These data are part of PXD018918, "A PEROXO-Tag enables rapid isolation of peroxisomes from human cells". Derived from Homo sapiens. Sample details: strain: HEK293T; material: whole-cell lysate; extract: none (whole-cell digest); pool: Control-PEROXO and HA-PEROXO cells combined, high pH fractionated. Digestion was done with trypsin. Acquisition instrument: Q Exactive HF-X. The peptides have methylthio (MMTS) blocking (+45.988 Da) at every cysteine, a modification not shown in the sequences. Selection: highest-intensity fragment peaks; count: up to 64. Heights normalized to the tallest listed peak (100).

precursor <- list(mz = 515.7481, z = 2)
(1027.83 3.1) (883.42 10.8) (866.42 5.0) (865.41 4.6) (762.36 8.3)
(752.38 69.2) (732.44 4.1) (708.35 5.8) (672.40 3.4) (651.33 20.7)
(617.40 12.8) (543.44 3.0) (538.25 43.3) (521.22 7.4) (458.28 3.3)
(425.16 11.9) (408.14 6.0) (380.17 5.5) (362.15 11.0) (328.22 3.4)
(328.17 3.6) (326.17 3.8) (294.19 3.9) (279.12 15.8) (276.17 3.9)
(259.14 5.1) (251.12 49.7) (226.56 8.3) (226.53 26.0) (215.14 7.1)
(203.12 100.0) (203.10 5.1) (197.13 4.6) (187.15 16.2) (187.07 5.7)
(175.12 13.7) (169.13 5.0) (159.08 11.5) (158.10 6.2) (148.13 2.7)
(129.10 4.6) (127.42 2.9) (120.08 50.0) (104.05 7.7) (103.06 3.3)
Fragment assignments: 104.05 = imm(M); 120.08 = imm(F); 158.10 = y1-NH3; 175.12 = y1; 187.15 = int TI-CO; 197.13 = int TI-H2O; 215.14 = int TI; 251.12 = a2; 259.14 = y2-NH3; 276.17 = y2; 279.12 = b2; 326.17 = y5²⁺; 362.15 = b3-H2O; 380.17 = b3; 408.14 = y3-NH3; 425.16 = y3; 521.22 = y4-NH3; 538.25 = y4; 651.33 = y5; 752.38 = y6; 865.41 = y7-H2O; 866.42 = y7-H2O 13C; 883.42 = y7
Peptide matches: {"FMTILCTR": "99%"}
PTMs: only the fixed ones
Molecular formula: C44H75N11O11S3
Protein: Annexin A6 (ANXA6, P08133)
Neutral mass: 1029.482 Da
Order taken from the database: none